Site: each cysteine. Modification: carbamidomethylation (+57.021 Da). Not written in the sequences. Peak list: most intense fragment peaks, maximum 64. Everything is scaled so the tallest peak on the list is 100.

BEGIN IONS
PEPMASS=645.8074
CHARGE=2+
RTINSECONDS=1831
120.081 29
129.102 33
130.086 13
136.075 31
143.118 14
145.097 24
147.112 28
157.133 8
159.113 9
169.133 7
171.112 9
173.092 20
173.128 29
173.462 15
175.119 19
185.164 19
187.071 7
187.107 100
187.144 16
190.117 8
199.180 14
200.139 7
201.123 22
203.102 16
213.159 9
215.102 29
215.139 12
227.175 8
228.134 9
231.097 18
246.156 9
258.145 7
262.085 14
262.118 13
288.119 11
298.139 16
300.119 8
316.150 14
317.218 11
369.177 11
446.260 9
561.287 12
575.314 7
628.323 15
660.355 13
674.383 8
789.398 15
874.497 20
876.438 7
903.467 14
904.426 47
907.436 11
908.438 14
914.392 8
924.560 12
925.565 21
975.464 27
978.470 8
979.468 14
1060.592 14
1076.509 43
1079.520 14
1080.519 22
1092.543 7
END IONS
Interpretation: DVTADEVN[Deamidated]EAVK
Confidence: 99%
Lower-ranked matches: nothing close
Modifications: deamidation on N8
Chemical formula: C53H87N13O24
Calculated monoisotopic mass: 1289.5987 Da
Precursor error: +1.2 ppm
Explained intensity: 40%
Cleavages seen: 9 of 11
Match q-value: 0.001
Observed mass: 1289.600 Da
Stretches of unproven order: D1-V2, A10-V11
Labelled peaks: 129.102 -> y1-H2O, 130.086 -> y1-NH3, 147.112 -> y1, 187.107 -> a2, 215.102 -> b2, 288.119 -> TAD internal, 298.139 -> b3-H2O, 316.150 -> b3, 317.218 -> y3, 369.177 -> b4-H2O, 446.260 -> y4, 561.287 -> y5, 660.355 -> y6, 789.398 -> y7, 904.426 -> y8, 975.464 -> y9, 1076.509 -> y10

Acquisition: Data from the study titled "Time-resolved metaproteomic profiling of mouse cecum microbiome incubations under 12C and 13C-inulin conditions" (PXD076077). enzyme=trypsin. Fragment spectra were generated by HCD and measured on Orbitrap Fusion.